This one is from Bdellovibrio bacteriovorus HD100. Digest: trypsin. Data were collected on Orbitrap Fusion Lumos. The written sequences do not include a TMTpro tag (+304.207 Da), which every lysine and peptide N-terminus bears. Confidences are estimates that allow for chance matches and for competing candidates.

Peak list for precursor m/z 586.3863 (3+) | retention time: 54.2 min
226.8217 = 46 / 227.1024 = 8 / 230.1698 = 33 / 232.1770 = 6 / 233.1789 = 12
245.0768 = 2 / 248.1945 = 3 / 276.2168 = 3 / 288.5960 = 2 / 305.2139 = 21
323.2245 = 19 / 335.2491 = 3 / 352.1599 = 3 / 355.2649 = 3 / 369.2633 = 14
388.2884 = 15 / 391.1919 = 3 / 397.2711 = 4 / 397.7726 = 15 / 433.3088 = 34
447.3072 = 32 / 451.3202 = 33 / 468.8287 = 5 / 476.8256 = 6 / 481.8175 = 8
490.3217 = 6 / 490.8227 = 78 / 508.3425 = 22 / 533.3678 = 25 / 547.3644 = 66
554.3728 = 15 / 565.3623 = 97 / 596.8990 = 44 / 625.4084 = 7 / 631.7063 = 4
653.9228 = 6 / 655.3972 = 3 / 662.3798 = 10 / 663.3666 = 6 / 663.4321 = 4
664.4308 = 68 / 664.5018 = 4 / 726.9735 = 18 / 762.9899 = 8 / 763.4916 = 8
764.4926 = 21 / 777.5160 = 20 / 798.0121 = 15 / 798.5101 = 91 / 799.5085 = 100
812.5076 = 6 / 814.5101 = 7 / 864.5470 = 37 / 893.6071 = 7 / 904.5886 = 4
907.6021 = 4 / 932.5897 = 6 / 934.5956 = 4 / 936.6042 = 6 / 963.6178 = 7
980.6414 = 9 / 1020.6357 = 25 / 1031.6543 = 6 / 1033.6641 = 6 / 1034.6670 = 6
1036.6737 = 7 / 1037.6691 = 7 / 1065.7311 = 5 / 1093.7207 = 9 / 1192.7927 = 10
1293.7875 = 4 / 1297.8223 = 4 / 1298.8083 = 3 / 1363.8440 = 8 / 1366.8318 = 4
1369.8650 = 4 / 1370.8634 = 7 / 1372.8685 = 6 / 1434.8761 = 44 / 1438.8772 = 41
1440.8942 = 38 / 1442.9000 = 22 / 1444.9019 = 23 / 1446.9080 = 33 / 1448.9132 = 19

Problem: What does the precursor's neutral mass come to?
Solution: That works out to 1756.137 Da: (m/z − 1.00728) × 3.

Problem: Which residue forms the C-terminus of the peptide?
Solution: Residue: lysine (K).

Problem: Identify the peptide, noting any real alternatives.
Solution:
- KGVSIVGGK (99%)

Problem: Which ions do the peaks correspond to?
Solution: y1 at 451.3202, y2 at 508.3425, y3 at 565.3623, y4 at 664.4308, y5 at 777.5160, y6 at 864.5470, y7 at 963.6178, y8 at 1020.6357, b1^2+ at 369.2633, b2^2+ at 397.7726, b3 at 893.6071, b3^2+ at 447.3072, b4 at 980.6414, b4^2+ at 490.8227, b5 at 1093.7207, b5^2+ at 547.3644, b6 at 1192.7927, b6^2+ at 596.8990, b7^2+ at 625.4084, b8^2+ at 653.9228, y1-H2O at 433.3088, b4-H2O^2+ at 481.8175, a5 at 1065.7311, cleaved tag at 305.2139

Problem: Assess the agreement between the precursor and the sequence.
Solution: The calculated value is m/z 586.3870, and the resulting error is -1.2 ppm.

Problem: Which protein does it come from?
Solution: Putative pseudouridylate synthase (Bd3264, Q6MIA3), residues 132 to 140.

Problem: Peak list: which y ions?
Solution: y1, y2, y3, y4, y5, y6, y7 and y8.